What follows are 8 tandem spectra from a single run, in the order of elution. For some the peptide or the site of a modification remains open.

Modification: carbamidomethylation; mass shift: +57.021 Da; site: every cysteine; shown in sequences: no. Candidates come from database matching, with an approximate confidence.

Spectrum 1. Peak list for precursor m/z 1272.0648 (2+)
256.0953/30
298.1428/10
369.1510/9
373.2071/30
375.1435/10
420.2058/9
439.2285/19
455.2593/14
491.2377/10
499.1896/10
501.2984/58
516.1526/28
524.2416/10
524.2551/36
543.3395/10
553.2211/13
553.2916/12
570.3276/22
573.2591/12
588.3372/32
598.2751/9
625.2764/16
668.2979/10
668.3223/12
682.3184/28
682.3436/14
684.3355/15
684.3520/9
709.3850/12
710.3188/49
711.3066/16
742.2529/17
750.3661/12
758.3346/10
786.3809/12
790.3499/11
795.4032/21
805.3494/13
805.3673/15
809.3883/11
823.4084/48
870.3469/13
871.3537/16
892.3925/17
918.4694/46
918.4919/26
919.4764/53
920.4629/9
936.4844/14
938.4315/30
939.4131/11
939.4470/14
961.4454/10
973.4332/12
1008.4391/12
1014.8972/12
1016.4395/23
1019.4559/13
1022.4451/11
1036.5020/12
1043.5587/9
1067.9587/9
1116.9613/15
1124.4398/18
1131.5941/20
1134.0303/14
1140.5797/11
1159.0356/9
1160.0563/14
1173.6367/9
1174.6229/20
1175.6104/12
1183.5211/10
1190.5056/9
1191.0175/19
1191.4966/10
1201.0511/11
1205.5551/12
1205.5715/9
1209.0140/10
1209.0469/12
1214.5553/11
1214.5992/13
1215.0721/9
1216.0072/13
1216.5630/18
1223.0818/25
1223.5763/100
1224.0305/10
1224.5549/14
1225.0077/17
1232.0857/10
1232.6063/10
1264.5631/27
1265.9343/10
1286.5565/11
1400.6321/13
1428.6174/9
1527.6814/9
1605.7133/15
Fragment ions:
m/z 501.2984: y4
m/z 668.2979: y5
m/z 805.3673: y6
m/z 1016.4395: y8
m/z 1605.7133: y14
m/z 524.2416: b5
m/z 710.3188: b6
m/z 823.4084: b7
m/z 938.4315: b8
m/z 1183.5211: b10
m/z 1428.6174: b13
m/z 1527.6814: b14
m/z 570.3276: y5-H3PO4
m/z 918.4694: y8-H3PO4
m/z 1175.6104: y11-H3PO4
m/z 961.4454: y17-H3PO4 2+
m/z 1190.5056: b21-NH3 2+
m/z 1223.0818: precursor-H3PO4 2+
m/z 742.2529: PNHS(ph)PE internal
m/z 919.4764: y8-H3PO4 M+1
m/z 1191.0175: b21-NH3 2+ M+1
Candidate: HGTDLWIDNMSSAVPNHS(ph)PEKK [high, 99%]
Modifications: phosphorylation on S18
Explained intensity: 29%
Cleavages seen: 10 of 21
Source protein: ADP-ribosylation factor GTPase-activating protein 2 (ARFGAP2, Q8N6H7)
Position in protein: 129-150
Precursor neutral mass: 2542.115 Da

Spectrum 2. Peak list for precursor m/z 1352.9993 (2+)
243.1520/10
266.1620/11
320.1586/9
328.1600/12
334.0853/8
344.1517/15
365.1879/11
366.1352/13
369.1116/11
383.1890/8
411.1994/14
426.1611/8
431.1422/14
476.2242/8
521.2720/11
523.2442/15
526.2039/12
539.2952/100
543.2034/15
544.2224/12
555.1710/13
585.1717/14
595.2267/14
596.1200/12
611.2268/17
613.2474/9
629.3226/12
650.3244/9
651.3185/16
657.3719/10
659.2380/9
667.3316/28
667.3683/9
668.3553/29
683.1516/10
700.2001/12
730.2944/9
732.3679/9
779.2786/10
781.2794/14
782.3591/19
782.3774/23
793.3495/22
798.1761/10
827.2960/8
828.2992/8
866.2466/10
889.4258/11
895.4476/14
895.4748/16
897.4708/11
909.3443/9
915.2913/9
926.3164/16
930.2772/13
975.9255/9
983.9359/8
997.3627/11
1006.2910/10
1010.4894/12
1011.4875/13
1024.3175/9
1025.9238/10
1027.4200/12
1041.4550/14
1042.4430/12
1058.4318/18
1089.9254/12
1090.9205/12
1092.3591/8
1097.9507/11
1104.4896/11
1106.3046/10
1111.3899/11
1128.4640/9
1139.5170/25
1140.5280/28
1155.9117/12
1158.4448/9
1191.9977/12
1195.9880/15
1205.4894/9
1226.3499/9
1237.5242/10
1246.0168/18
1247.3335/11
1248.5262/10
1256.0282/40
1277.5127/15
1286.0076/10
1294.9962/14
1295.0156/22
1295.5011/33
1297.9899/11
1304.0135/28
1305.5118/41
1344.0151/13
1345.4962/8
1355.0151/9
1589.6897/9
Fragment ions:
m/z 539.2952: y5
m/z 782.3774: y7
m/z 895.4748: y8
m/z 1010.4894: y9
m/z 1139.5170: y10
m/z 544.2224: b5
m/z 266.1620: y2-H2O
m/z 650.3244: y6-NH3
m/z 1089.9254: y19-H3PO4 2+
m/z 526.2039: b5-H2O
m/z 613.2474: b6-H3PO4
m/z 1024.3175: b9-H3PO4
m/z 1226.3499: b11-H3PO4
m/z 1304.0135: precursor-H3PO4 2+
m/z 1344.0151: precursor-H2O 2+
m/z 1011.4875: y9 M+1
m/z 1140.5280: y10 M+1
Candidate: EADIDS(ph)S(ph)DESDIEEDIDQPSAHK [low, 45%]; else EADIDS(ph)SDES(ph)DIEEDIDQPSAHK [very low, 30%]; else EADIDSS(ph)DES(ph)DIEEDIDQPSAHK [very low, 20%]
Source protein: Cleavage and polyadenylation specificity factor subunit 2 (CPSF2, Q9P2I0)
Position in protein: 414-436
Precursor neutral mass: 2703.984 Da

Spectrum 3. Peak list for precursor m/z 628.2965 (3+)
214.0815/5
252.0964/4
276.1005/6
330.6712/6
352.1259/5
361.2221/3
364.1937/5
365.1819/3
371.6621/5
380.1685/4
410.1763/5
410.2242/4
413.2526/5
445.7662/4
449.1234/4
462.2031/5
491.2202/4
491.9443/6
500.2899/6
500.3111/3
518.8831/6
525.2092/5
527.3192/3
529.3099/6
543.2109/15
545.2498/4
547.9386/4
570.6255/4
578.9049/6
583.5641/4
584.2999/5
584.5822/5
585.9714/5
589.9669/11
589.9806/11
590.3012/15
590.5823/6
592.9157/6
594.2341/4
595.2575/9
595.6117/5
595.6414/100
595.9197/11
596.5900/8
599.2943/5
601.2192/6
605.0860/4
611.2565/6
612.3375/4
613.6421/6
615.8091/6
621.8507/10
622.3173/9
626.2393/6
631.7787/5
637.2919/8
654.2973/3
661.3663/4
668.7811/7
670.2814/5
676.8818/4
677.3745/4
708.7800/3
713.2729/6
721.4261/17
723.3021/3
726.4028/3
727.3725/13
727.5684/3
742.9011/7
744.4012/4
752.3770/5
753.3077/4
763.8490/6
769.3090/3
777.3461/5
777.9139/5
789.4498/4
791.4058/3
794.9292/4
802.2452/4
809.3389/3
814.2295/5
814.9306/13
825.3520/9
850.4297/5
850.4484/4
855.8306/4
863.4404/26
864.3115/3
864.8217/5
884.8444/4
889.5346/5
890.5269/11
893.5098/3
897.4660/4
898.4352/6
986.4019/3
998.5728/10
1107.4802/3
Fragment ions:
m/z 998.5728: y9
m/z 621.8507: y11 2+
m/z 742.9011: y13 2+
m/z 814.9306: y15 2+
m/z 676.8818: y12-H2O 2+
m/z 677.3745: y12-NH3 2+
m/z 777.9139: y14-NH3 2+
m/z 214.0815: b3-H3PO4
m/z 543.2109: b6-H3PO4
m/z 595.6414: precursor-H3PO4 3+
Candidate: S(ph)SGSNQPFPIKPLSESK [low, 50%]; else SS(ph)GSNQPFPIKPLSESK [low, 40%]
Source protein: Palmitoyltransferase ZDHHC20 (ZDHHC20, Q5W0Z9)
Position in protein: 315-331
Precursor neutral mass: 1881.868 Da

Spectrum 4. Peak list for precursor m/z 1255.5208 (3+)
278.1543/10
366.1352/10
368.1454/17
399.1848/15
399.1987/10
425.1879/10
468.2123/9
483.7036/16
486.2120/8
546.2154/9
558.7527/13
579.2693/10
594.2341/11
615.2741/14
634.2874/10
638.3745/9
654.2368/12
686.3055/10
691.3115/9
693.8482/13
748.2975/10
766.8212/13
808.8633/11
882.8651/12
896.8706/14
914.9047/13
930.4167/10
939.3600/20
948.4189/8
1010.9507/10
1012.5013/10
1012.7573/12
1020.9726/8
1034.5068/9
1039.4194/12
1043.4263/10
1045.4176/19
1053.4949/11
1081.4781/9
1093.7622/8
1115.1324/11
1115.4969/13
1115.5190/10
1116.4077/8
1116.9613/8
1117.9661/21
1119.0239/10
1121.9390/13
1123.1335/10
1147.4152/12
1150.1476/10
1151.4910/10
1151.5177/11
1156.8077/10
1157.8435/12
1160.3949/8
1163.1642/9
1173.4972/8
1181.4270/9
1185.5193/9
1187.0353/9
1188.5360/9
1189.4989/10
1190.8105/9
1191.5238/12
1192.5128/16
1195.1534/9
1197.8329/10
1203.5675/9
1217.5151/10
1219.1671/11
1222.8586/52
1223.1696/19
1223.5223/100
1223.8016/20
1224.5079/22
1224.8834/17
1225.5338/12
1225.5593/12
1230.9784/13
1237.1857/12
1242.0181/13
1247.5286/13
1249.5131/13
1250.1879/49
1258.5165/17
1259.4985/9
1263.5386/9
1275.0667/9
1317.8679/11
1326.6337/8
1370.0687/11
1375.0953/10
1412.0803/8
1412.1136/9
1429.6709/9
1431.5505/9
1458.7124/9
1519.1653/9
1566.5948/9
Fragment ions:
m/z 766.8212: y12 2+
m/z 939.3600: y15 2+
m/z 1258.5165: y20 2+
m/z 1189.4989: y30 3+
m/z 399.1848: b4
m/z 486.2120: b5
m/z 1249.5131: b12
m/z 1116.9613: b20 2+
m/z 1173.4972: b21 2+
m/z 468.2123: b5-H2O
m/z 615.2741: b6-H2O
m/z 1222.8586: precursor-H3PO4 3+
Candidate: (pyro)-QSVTSFPDADAFHHQVHDDDLLSS(ph)SEEECKDR [very low, 20%]; else (pyro)-QSVTSFPDADAFHHQVHDDDLLSSS(ph)EEECKDR [very low, 20%]; else (pyro)-QSVTSFPDADAFHHQVHDDDLLS(ph)SSEEECKDR [very low, 15%]
Precursor neutral mass: 3763.541 Da

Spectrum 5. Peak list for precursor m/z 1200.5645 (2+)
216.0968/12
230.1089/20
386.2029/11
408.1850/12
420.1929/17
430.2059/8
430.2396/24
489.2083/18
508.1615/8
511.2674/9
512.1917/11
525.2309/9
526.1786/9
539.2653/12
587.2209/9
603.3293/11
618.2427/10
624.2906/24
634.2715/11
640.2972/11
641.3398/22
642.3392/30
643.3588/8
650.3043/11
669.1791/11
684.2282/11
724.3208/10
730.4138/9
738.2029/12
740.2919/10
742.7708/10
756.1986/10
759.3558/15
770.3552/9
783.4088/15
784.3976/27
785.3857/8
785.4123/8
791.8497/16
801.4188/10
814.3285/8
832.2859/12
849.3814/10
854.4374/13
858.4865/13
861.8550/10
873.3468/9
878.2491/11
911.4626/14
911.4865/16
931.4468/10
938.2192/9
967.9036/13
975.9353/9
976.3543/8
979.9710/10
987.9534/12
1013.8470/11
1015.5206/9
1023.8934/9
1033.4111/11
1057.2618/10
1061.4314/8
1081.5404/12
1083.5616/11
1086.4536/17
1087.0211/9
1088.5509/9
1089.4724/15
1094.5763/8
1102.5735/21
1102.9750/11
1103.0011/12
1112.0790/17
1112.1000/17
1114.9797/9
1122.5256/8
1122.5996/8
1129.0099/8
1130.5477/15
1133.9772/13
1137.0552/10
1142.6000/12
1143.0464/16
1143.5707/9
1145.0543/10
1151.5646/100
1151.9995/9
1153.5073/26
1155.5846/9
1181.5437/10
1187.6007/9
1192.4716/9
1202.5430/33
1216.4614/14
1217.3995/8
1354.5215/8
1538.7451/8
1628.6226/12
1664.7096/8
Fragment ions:
m/z 430.2396: y4
m/z 783.4088: y8
m/z 911.4626: y9
m/z 642.3392: b7
m/z 1181.5437: b11-H3PO4
m/z 849.3814: b15-NH3 2+
m/z 1151.5646: precursor-H3PO4 2+
Candidate: AEVASALRS(ph)FS(ph)PLQPGQAPTGR [very low, 35%]; else AEVAS(ph)ALRSFS(ph)PLQPGQAPTGR [very low, 15%]; else AEVAS(ph)ALRS(ph)FSPLQPGQAPTGR [very low, 5%]
Precursor neutral mass: 2399.114 Da

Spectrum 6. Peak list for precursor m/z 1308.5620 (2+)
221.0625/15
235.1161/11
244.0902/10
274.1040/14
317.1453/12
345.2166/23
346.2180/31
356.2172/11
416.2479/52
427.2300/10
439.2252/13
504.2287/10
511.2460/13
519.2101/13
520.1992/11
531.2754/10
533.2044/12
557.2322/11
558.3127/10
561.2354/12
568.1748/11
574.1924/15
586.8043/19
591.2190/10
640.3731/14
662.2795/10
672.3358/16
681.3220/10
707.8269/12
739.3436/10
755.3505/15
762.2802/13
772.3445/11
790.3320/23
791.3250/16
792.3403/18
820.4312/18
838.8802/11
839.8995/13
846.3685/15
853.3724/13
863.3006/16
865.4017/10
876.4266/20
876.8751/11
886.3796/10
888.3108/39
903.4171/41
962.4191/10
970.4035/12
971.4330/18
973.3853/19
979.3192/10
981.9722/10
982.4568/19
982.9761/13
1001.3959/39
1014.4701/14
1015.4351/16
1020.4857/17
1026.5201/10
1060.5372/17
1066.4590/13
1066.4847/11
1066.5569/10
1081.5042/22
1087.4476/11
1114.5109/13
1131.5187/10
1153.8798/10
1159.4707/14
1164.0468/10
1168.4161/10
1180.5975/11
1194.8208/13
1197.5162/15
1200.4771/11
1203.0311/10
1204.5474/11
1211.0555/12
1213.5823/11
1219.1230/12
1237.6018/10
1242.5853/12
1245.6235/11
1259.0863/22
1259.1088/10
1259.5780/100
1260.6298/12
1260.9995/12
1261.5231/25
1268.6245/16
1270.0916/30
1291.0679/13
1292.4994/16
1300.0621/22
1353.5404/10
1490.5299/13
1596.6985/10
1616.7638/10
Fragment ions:
m/z 345.2166: y3
m/z 416.2479: y4
m/z 531.2754: y5
m/z 846.3685: y8
m/z 1292.4994: y12
m/z 981.9722: y18 2+
m/z 888.3108: b7
m/z 1001.3959: b8
m/z 1159.4707: y11-H2O
m/z 1203.0311: y22-H3PO4 2+
m/z 790.3320: b7-H3PO4
m/z 903.4171: b8-H3PO4
m/z 876.8751: b15-H2O 2+
m/z 1259.5780: precursor-H3PO4 2+
m/z 1300.0621: precursor-NH3 2+
Candidate: IEDS(ph)EPHIPLIDDTDAEDDAPTK [fairly high, 90%]
Modifications: phosphorylation on S4
Explained intensity: 27%
Cleavages seen: 8 of 22
Source protein: Plasma membrane calcium-transporting ATPase 1 (ATP2B1, P20020)
Position in protein: 1152-1174
Precursor neutral mass: 2615.109 Da

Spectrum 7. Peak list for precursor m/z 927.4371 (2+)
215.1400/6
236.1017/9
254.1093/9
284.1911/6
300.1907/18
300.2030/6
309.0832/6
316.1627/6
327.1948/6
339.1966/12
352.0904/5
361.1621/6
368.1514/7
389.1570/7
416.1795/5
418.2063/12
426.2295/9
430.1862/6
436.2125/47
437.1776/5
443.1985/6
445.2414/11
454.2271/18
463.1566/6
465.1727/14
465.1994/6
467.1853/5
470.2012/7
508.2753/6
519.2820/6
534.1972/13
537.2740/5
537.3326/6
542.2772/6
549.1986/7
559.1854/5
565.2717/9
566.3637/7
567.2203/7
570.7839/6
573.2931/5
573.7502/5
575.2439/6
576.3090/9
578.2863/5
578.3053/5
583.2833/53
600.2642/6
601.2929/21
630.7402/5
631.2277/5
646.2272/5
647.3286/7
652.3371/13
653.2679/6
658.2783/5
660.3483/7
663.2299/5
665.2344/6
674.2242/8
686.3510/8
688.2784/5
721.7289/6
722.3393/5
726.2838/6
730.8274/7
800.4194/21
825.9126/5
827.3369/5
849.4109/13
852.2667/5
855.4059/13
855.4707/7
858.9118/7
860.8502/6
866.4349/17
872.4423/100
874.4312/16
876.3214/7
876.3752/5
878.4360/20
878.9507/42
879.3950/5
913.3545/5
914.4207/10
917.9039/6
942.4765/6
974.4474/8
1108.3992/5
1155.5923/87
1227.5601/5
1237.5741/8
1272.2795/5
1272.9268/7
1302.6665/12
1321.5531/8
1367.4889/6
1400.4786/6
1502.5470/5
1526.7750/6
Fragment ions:
m/z 647.3286: y5
m/z 872.4423: y7
m/z 1155.5923: y10
m/z 578.3053: y10 2+
m/z 1302.6665: y11
m/z 800.4194: y14 2+
m/z 352.0904: b3
m/z 465.1727: b4
m/z 855.4059: y7-NH3
m/z 686.3510: y12-H2O 2+
m/z 254.1093: b3-H3PO4
m/z 454.2271: b5-H3PO4
m/z 534.1972: b5-H2O
m/z 601.2929: b6-H3PO4
m/z 437.1776: a4
m/z 878.4360: precursor-H3PO4 2+
m/z 445.2414: PLSF internal
Candidate: SS(ph)PLSFPSVPQEETLR [low, 60%]; else S(ph)SPLSFPSVPQEETLR [very low, 30%]
Source protein: Zinc finger protein 777 (ZNF777, Q9ULD5)
Position in protein: 6-21
Precursor neutral mass: 1852.860 Da

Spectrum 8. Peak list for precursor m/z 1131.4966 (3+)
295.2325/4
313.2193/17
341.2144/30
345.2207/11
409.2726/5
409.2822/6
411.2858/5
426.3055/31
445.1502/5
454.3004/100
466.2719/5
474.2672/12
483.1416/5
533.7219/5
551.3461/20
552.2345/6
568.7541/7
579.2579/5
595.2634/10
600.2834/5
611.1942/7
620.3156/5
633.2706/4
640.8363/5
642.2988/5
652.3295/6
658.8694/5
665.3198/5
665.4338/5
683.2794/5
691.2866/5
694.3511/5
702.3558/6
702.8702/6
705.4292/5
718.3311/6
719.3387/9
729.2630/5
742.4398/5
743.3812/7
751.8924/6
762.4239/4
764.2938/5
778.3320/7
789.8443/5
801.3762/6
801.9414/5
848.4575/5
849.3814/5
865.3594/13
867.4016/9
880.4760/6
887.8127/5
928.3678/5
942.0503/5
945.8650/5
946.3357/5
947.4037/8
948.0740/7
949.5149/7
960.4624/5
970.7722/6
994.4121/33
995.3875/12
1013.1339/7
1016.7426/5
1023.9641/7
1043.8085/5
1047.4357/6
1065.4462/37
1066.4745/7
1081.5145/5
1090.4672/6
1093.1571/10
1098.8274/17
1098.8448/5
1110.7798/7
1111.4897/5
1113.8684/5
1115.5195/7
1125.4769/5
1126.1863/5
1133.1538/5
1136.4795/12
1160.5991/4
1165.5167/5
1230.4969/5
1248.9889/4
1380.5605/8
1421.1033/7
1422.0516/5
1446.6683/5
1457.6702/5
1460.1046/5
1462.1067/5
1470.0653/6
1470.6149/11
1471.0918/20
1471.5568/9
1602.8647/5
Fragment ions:
m/z 345.2207: y3
m/z 474.2672: y4
m/z 718.3311: y6
m/z 865.3594: y7
m/z 994.4121: y8
m/z 1065.4462: y9
m/z 1136.4795: y10
m/z 568.7541: y10 2+
m/z 633.2706: y11 2+
m/z 1380.5605: y12
m/z 945.8650: y16 2+
m/z 995.3875: y17 2+
m/z 1470.0653: y28 2+
m/z 341.2144: b4
m/z 454.3004: b5
m/z 551.3461: b6
m/z 705.4292: b8
m/z 1047.4357: y9-H2O
m/z 887.8127: y15-NH3 2+
m/z 1421.1033: y28-H3PO4 2+
m/z 313.2193: a4
m/z 426.3055: a5
m/z 1098.8448: precursor-H3PO4 3+
m/z 1125.4769: precursor-H2O 3+
Candidate: LGGLLPPGGEGGPEATVVS(ph)DEDEAAEM(ox)EDEAVR [fairly high, 85%]
Modifications: phosphorylation on S19 and oxidation on M27
Explained intensity: 46%
Cleavages seen: 15 of 32
Source protein: 1-phosphatidylinositol 4,5-bisphosphate phosphodiesterase delta-1 (PLCD1, P51178)
Position in protein: 442-474
Precursor neutral mass: 3391.468 Da

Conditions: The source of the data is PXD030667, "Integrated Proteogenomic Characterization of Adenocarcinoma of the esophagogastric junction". The biological source of the sample is Homo sapiens. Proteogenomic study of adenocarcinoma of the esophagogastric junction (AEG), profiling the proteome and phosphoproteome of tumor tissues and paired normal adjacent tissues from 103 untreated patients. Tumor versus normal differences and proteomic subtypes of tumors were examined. enzyme=trypsin. Spectrometer: autoflex.